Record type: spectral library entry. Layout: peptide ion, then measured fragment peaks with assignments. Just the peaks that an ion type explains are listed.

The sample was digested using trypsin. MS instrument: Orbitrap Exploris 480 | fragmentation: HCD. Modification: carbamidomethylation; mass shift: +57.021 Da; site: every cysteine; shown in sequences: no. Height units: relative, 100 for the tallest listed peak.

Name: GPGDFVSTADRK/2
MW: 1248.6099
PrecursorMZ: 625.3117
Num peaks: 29
120.081 10 imm F
127.086 37 a2
129.102 21 y1-18
130.086 6 y1-17
147.112 13 y1
155.081 28 b2
173.092 5 internal TA
212.102 12 b3
270.108 24 internal PGD
303.213 22 y2
309.120 5 b4-18
327.129 55 b4
417.177 4 internal PGDF
418.240 7 y3
446.203 14 a5
456.188 4 b5-18
474.195 19 b5
489.277 8 y4
545.268 11 a6
555.252 6 b6-18
573.263 11 b6
590.324 19 y5
596.799 11 y11^2+
660.331 4 y6-17
677.357 100 y6
776.424 64 y7
923.493 54 y8
1038.516 11 y9
1095.546 37 y10
Confidence: near certain

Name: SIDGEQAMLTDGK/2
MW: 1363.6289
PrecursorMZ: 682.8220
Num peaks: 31
101.071 2 imm Q
102.055 2 imm E
129.102 8 y1-18
147.113 4 y1
159.076 2 internal GE-28
173.057 2 internal DG
173.128 100 a2
187.071 3 internal GE
201.123 26 b2
204.134 9 y2
229.118 2 internal ID
284.089 2 internal DGE-18
302.097 6 internal DGE
316.149 7 b3
319.161 7 y3
373.168 2 b4
420.208 17 y4
474.216 2 a5
484.206 2 b5-18
502.214 2 b5
515.278 2 y5-18
533.291 12 y5
630.269 2 b6
664.333 13 y6
735.368 20 y7
846.398 8 y8-17
863.426 15 y8
992.470 5 y9
1049.490 18 y10
1146.516 5 y11-18
1164.518 52 y11
Confidence: near certain

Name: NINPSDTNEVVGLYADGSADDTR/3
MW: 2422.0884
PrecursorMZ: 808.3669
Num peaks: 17
102.055 22 imm E
136.075 81 imm Y
175.118 19 y1
200.139 60 a2
228.133 62 b2
276.165 54 y2
342.176 19 b3
577.259 16 y5
664.284 19 y6
721.308 71 y7
836.334 85 y8
907.370 100 y9
985.422 42 b9
1070.432 79 y10
1084.485 23 b10
1240.551 65 y12
1339.610 21 y13
Confidence: near certain